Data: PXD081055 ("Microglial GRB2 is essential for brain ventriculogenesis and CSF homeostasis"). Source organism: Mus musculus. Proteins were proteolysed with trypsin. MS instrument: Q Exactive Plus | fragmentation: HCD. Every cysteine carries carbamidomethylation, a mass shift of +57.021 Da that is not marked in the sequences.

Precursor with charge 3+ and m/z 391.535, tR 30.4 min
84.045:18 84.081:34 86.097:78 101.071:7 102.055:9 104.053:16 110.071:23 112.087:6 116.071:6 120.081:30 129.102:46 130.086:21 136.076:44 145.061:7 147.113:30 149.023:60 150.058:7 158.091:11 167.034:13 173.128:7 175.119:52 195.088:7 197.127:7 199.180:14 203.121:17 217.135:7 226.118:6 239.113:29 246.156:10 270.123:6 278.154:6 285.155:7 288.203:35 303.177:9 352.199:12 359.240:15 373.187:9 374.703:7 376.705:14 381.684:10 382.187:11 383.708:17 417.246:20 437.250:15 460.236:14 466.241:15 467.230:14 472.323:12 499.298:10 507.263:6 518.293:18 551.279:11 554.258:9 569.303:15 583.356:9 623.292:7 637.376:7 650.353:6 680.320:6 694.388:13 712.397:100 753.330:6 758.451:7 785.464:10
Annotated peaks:
y1 175.119
y2 288.203
y3 417.246
y4 518.293
b2 239.113
b3 352.199
b4 467.230
y1-NH3 158.091
imm(E-H2O) 84.045
imm(L/I) 86.097
imm(E) 102.055
imm(H) 110.071
imm(R-NH3) 112.087
Best candidate: THIDTSTELR, 0.99
Modified residues: none
Calculated monoisotopic mass: 1171.5833 Da
Intensity explained: 29%
Source protein: Liprin-alpha-2 (Ppfia2, Q8BSS9)
Observed mass: 1171.583 Da